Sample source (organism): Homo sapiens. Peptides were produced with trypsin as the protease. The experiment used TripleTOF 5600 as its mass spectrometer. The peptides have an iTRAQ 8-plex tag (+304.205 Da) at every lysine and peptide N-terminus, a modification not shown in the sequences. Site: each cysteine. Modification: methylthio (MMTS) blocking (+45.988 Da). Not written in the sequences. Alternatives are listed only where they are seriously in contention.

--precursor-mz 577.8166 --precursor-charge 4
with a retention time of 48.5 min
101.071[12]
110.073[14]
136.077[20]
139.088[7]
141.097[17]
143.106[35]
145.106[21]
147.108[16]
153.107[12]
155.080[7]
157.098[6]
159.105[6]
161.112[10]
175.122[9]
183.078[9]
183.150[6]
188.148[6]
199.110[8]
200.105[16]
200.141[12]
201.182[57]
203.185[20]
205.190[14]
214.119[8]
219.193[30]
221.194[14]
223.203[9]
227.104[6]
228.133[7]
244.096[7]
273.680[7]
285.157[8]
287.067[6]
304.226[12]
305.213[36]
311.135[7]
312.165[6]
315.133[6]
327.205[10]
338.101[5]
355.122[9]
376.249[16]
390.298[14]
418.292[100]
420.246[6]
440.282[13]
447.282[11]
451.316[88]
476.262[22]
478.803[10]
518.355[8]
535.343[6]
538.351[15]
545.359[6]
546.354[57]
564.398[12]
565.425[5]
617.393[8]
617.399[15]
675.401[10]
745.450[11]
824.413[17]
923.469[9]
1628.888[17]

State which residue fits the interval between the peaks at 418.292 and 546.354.
With a residue mass of 128.059, glutamine (Q) matches the gap of 128.062.

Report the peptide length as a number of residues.
15 residues in total.

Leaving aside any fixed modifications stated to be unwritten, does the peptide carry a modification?
None to report.

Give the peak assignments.
| m/z | ion |
|---|---|
| 418.29 | b1 |
| 451.32 | y1 |
| 546.35 | b2 |
| 305.21 | intact tag |
| 824.41 | y4 |
| 538.35 | y2 |
| 390.30 | a1 |
| 110.07 | imm. H |
| 101.07 | imm. Q |
| 745.45 | b4 |
| 675.40 | y3 |
| 923.47 | y5 |
| 285.16 | int(AVN) |
| 518.36 | a2 |
| 617.39 | b3 |

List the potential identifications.
LQAQQDAVNIVCHSK
Probability correct: 0.99

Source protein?
26S proteasome non-ATPase regulatory subunit 4 (PSMD4, P55036), residues 26 to 40.

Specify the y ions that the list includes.
y1, y2, y3, y4 and y5.